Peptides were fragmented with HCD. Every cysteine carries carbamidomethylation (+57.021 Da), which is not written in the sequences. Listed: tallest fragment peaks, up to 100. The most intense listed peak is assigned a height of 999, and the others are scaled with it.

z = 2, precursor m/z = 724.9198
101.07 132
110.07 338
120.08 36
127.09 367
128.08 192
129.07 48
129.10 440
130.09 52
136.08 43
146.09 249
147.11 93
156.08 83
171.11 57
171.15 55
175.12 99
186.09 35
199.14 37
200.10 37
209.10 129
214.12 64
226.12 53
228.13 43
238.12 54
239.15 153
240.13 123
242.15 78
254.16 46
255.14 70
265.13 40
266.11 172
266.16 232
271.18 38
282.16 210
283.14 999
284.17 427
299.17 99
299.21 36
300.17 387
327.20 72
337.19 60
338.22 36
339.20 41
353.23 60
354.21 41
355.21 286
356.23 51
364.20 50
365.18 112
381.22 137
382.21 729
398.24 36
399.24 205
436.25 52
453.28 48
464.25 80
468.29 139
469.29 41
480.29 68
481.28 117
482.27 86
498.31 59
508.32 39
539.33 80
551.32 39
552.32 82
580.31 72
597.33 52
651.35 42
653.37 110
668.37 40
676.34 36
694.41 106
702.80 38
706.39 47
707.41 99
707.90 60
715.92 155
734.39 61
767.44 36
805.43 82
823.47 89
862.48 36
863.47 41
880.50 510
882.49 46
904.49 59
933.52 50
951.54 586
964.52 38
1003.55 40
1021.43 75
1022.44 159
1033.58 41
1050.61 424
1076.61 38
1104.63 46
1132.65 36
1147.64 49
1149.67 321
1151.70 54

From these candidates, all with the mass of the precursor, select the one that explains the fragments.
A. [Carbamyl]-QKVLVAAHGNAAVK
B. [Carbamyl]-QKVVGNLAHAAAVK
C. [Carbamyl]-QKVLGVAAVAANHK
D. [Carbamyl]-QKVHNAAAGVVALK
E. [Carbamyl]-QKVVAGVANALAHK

Answer E: [Carbamyl]-QKVVAGVANALAHK. Matched b and y ions stand at 5 for A, 7 for B, 7 for C, 5 for D and 13 for E.

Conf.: very likely, 85%
Next best: QK[Carbamyl]VVAGVANALAHK (long shot, 10%)
Peaks accounted for for the first candidate: imm. Q (101.07), imm. H (110.07), int(AG) (129.07), y1-H2O (129.10), y1-NH3 (130.09), y1 (147.11), int(VA) (171.11), int(VV-CO) (171.15), int(AN) (186.09), int(VV) (199.14), int(AH) (209.10), int(VAG) (228.13), y2-H2O (266.16), b2-H2O (282.16), b2-NH3 (283.14), y2 (284.17), int(NAL) (299.17), b2 (300.17), int(VVAG) (327.20), b7-H2O++ (354.21), y3 (355.21), b3-H2O (381.22), b3-NH3 (382.21), b3 (399.24), y4 (468.29), b4-H2O (480.29), b4-NH3 (481.28), b10-H2O++ (482.27), b4 (498.31), y5 (539.33), b5-NH3 (552.32), y6 (653.37), precursor-H2O++ (715.92), y9-NH3 (863.47), y9 (880.50), y10 (951.54), b10-NH3 (964.52), y11-NH3 (1033.58), y11 (1050.61), b11-H2O (1076.61), y12-NH3 (1132.65), y12 (1149.67)